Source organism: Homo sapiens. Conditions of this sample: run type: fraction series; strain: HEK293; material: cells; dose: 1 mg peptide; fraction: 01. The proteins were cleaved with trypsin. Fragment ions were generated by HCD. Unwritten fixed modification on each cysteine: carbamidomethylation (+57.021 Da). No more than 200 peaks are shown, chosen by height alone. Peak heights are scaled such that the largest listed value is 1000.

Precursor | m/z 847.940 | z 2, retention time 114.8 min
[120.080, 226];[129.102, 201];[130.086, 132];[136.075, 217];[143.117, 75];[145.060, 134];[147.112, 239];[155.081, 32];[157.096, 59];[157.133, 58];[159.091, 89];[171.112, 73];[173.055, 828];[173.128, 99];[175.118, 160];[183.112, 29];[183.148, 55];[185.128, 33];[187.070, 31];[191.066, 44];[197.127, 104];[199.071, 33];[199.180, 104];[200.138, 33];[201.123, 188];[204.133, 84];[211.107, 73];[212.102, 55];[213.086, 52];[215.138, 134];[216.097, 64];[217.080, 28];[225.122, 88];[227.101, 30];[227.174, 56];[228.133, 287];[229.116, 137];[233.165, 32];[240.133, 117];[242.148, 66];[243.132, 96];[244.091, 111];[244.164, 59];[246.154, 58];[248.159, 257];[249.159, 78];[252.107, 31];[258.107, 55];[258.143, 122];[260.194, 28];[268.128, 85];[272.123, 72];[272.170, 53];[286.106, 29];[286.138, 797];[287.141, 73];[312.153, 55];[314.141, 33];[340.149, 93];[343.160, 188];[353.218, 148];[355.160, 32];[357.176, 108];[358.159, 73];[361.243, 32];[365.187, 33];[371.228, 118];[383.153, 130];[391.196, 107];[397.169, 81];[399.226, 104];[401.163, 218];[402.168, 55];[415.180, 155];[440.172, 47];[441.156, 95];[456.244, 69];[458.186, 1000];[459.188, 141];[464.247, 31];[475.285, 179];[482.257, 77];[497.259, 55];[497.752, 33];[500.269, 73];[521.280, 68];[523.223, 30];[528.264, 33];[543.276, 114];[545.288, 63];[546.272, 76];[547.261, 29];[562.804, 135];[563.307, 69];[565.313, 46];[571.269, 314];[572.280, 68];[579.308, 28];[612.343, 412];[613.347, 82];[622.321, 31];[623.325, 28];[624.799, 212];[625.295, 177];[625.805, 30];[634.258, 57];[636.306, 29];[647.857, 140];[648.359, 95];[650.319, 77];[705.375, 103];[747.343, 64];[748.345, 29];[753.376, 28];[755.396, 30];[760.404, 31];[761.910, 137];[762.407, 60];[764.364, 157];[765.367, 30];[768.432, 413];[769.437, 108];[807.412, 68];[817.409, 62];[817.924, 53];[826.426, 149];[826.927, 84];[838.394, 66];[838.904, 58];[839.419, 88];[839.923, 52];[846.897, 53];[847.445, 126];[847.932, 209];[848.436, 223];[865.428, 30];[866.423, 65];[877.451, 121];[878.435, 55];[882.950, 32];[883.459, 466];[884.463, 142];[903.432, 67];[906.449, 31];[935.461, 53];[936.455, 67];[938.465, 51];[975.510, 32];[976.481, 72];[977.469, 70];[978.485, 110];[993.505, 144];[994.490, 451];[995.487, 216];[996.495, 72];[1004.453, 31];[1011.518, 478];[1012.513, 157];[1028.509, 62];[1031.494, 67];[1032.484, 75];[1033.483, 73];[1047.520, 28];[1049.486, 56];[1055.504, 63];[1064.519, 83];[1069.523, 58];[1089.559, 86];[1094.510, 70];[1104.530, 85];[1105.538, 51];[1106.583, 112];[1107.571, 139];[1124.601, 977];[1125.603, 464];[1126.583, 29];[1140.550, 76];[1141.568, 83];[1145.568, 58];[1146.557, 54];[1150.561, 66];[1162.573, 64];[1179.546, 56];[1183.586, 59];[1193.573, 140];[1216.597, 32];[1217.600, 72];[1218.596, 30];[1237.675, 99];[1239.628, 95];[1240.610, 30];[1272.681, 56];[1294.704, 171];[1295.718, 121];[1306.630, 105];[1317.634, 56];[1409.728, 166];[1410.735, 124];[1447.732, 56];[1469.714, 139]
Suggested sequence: (+43.01)-ELDGIIQDGVHNITK
How sure: high, 90%
Could also be: none in contention
Modifications: carbamylation on the N-terminus
Calculated mass: 1693.8635 Da
Bonds covered: 13 of 14
Protein: ATP-dependent RNA helicase SUPV3L1, mitochondrial (SUPV3L1, Q8IYB8)
Residues: 661-675
Organism: Homo sapiens
Order not shown by the fragments: G9-V10
Explained peaks:
147.112 y1 +K
248.159 y2 +T
361.243 y3 +I
475.285 y4 +N
612.343 y5 +H
768.432 y7 +GV
883.459 y8 +D
1011.518 y9 +Q
1124.601 y10 +I
562.804 y10++
1237.675 y11 +I
1294.704 y12 +G
647.857 y12++
1409.728 y13 +D
705.375 y13++
761.910 y14++ +L
173.055 b1 +(+43.01)-E
286.138 b2 +L
401.163 b3 +D
458.186 b4 +G
571.269 b5 +I
129.102 y1-H2O
130.086 y1-NH3
993.505 y9-H2O
994.490 y9-NH3
497.259 y9-H2O++
497.752 y9-NH3++
1106.583 y10-H2O
1107.571 y10-NH3
268.128 b2-H2O
383.153 b3-H2O
440.172 b4-H2O
145.060 a1
258.143 a2
543.276 a5
839.419 parent-NH3++
847.932 parent++
143.117 int GI-CO
157.096 int GV
171.112 int GI
197.127 int IT-H2O
199.180 int II-CO
200.138 int NI-CO
201.123 int LD-CO
215.138 int IT
216.097 int QD-CO
227.174 int II
228.133 int NI
229.116 int LD
242.148 int IQ
244.091 int QD
252.107 int HN
272.123 int DGV
357.176 int IQD
287.141 b2 isotope
402.168 b3 isotope
459.188 b4 isotope
563.307 y10++ isotope
613.347 y5 isotope
648.359 y12++ isotope
762.407 y14++ isotope
769.437 y7 isotope
839.923 parent-NH3++ isotope
848.436 parent++ isotope
884.463 y8 isotope
995.487 y9-NH3 isotope
996.495 y9-NH3 2nd isotope
1012.513 y9 isotope
1125.603 y10 isotope
1295.718 y12 isotope
1410.735 y13 isotope